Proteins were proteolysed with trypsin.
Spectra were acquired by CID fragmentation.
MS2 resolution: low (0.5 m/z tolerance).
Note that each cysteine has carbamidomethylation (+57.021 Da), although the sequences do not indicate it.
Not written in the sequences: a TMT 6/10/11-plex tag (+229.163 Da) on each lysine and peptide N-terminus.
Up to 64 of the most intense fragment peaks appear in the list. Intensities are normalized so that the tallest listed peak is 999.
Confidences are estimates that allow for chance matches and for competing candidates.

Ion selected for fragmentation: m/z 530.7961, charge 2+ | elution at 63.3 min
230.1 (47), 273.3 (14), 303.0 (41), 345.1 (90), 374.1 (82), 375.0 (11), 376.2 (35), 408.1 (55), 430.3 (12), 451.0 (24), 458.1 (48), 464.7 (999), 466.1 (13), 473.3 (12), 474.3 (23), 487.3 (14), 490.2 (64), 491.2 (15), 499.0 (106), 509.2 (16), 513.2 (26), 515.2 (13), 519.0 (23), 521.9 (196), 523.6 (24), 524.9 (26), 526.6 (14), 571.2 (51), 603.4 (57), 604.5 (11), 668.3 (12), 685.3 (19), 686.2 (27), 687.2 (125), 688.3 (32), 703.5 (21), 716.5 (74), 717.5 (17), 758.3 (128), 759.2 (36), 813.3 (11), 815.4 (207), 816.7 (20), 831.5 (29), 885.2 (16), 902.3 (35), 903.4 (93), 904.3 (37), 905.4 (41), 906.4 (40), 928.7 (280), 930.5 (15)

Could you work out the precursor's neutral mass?
In daltons, 1059.578, from (m/z − 1.00728) × 2.

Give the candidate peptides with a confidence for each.
1. DLLDEAR [98%]

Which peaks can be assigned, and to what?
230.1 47 ?
273.3 14 ?
303.0 41 ?
345.1 90 b1
374.1 82 ?
375.0 11 ?
376.2 35 ?
408.1 55 ?
430.3 12 ?
451.0 24 ?
458.1 48 b2
464.7 999 ?
466.1 13 ?
473.3 12 ?
474.3 23 ?
487.3 14 ?
490.2 64 y4
491.2 15 y4 iso1
499.0 106 ?
509.2 16 ?
513.2 26 ?
515.2 13 ?
519.0 23 ?
521.9 196 prec-H2O++
523.6 24 ?
524.9 26 ?
526.6 14 ?
571.2 51 b3
603.4 57 y5
604.5 11 y5 iso1
668.3 12 ?
685.3 19 ?
686.2 27 b4
687.2 125 ?
688.3 32 ?
703.5 21 ?
716.5 74 y6
717.5 17 y6 iso1
758.3 128 ?
759.2 36 ?
813.3 11 ?
815.4 207 b5
816.7 20 ?
831.5 29 ?
885.2 16 ?
902.3 35 ?
903.4 93 ?
904.3 37 ?
905.4 41 ?
906.4 40 ?
928.7 280 ?
930.5 15 ?